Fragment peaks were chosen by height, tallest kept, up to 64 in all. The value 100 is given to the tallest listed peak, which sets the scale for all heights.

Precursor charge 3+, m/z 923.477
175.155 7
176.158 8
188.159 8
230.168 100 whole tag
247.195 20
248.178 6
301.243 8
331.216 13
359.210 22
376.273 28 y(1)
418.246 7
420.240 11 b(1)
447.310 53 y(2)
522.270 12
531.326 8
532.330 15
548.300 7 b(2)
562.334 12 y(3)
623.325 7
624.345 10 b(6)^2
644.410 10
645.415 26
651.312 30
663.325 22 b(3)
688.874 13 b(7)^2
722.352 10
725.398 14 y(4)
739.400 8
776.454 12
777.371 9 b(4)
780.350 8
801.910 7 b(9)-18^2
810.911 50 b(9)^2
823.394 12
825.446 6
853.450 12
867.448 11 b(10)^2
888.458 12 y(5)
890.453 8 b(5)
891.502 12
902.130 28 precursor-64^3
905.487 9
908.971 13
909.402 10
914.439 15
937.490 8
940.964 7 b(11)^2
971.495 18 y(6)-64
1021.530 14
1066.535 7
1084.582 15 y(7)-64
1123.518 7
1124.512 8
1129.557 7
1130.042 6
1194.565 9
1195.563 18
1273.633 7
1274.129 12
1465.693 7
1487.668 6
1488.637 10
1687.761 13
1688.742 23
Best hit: [TMT6plex]-W[Trp->Kynurenin]QDNIK[TMT6plex]EEDIM[Oxidation]YYDAK[TMT6plex], 90%
Bonds covered: 14 of 15; Species: Mus musculus; Precursor neutral mass: 2767.409 Da; Order not shown by the fragments: E8-D9

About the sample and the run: Organisms in this study: Homo sapiens and Mus musculus. Recorded for this sample: method: TMT isobaric labelling, high pH reversed-phase fractionation, nanoLC-MS/MS DDA; fraction: fraction 11. Proteins were proteolysed with trypsin. The technique used to fragment the peptides was HCD.